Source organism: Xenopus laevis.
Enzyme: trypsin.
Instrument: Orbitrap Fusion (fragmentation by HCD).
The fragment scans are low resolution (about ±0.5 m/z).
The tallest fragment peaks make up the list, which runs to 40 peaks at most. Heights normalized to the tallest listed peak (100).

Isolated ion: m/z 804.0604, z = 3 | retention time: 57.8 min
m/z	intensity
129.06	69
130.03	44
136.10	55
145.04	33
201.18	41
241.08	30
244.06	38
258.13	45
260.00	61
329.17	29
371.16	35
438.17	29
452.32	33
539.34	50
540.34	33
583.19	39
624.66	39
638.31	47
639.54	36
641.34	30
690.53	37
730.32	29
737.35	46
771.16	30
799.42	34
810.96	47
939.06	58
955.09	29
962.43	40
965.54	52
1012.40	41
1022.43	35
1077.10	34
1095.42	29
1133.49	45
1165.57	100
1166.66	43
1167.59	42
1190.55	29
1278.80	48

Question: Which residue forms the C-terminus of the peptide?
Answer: Lysine (K)

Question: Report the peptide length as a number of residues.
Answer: It has 21 residues.

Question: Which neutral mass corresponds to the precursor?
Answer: The expression (m/z − 1.00728) × 3 evaluates to 2409.159 Da.

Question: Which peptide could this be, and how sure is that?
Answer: SGDEEQQEQTIAEDLVVTKYK 0.99

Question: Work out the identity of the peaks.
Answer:
y(1)-H2O 129.06
immonium Y 136.10
b(2) 145.04
b(3) 260.00
y(3) 438.17
y(4) 539.34
y(10)++ 583.19
y(5) 638.31
y(12)++ 690.53
y(6) 737.35
y(8) 965.54
y(19)++ 1133.49
y(10) 1165.57
y(10) iso1 1166.66
y(11) 1278.80

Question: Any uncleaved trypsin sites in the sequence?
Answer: The missed-cleavage count is 1, with no cut after K19.

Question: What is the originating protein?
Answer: Proliferation-associated protein 2G4 (Pa2g4, Q7ZXR5), residues 7 to 27; it is shared, with other genes numbering 2.

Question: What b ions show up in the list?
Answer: b2 and b3.

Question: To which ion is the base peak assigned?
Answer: At m/z 1165.57 the ion is y(10), which denotes the last 10 residues (AEDLVVTKYK), charge 1+.